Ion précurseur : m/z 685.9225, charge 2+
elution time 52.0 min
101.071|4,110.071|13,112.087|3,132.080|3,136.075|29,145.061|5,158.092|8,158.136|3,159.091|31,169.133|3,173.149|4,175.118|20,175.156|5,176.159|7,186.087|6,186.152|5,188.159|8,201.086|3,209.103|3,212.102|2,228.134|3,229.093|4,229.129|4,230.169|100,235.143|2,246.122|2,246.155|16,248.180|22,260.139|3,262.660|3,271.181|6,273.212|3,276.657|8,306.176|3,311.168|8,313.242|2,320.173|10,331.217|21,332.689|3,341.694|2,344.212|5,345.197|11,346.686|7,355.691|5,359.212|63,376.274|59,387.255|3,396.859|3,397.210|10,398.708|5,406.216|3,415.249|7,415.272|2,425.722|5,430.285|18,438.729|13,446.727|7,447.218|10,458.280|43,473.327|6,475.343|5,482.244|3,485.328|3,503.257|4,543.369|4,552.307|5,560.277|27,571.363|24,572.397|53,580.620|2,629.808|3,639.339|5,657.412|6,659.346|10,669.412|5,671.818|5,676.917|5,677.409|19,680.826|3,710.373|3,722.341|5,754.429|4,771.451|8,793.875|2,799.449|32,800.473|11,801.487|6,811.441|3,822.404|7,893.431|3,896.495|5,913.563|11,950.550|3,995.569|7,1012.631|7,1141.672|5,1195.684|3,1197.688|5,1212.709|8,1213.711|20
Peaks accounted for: cleaved tag (230.169); b1 (359.212); y1 (376.274); y3 (572.397); b2 (458.280); b5 (799.449); b3 (571.363); a1 (331.217); precursor-17^2+ (677.409); a2 (430.285); y6 (913.563); y5 (800.473); int. NPV (311.168); a5 (771.451); b7 (995.569); y7 (1012.631); y4-17 (669.412); y2 (475.343); b6 (896.495); precursor-18^2+ (676.917); a3 (543.369)
Call: [TMT6plex]-EVLNNPVK[TMT6plex] (confident, 99%)
PTMs: a TMT 6/10/11-plex tag on the N-terminus and a TMT 6/10/11-plex tag on K8; Elemental formula: C56[13C]8H109N13[15N]2O17; Calculated monoisotopic mass: 1369.8335 Da; Share of listed intensity explained: 50%; Cleavages seen: 6 of 7; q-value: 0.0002

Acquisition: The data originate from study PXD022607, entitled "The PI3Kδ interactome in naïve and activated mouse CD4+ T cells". The material is from Mus musculus. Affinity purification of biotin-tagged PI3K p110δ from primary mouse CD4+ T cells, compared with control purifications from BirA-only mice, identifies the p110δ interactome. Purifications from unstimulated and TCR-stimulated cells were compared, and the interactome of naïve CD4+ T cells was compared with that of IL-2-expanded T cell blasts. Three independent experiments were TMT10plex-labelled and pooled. Sample conditions: material: CD4+ T cell blasts; extract: streptavidin affinity purification; mixed: p110δ-AviTag vs control pull-down, unstimulated vs TCR-stimulated. Digestion was done with trypsin. The instrument in this experiment was Q Exactive Plus; ions were fragmented by HCD.